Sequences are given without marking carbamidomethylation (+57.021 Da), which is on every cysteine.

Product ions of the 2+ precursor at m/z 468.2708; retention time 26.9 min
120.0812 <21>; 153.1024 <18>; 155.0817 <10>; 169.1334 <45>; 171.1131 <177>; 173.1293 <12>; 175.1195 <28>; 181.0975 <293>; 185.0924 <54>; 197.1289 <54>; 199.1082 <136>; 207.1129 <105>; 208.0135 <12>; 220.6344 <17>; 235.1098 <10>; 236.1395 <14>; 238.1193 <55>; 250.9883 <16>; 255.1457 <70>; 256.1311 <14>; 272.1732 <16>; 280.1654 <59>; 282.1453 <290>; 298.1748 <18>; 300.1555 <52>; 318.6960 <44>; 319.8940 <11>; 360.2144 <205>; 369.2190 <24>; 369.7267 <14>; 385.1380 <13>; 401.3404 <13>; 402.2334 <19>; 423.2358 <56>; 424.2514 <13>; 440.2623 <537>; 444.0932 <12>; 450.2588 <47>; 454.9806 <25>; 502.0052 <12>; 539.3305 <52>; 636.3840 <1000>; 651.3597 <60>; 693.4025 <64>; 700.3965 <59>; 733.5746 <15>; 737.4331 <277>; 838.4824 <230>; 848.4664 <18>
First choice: PTTPVPAPR (very high, 99%)
Modifications: none | Elemental formula: C42H70N12O12 | Calculated mass: 934.5236 Da | Error: +3.7 ppm | Species: Homo sapiens | Neutral mass: 934.527 Da | Residues the ladder does not order: P6-A7
Marked peaks: 175.12 -> y1 | 272.17 -> y2 | 440.26 -> y4 | 220.63 -> y4++ | 539.33 -> y5 | 636.38 -> y6 | 318.70 -> y6++ | 737.43 -> y7 | 369.22 -> y7++ | 838.48 -> y8 | 199.11 -> b2 | 300.16 -> b3 | 255.15 -> y2-NH3 | 423.24 -> y4-NH3 | 360.21 -> y7-H2O++ | 181.10 -> b2-H2O | 282.15 -> b3-H2O | 171.11 -> a2 | 169.13 -> int(PV-CO) | 197.13 -> int(PV) | 280.17 -> int(TPV-H2O) | 298.17 -> int(TPV)

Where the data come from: Organism(s): Homo sapiens. MS2 fragmentation method: HCD.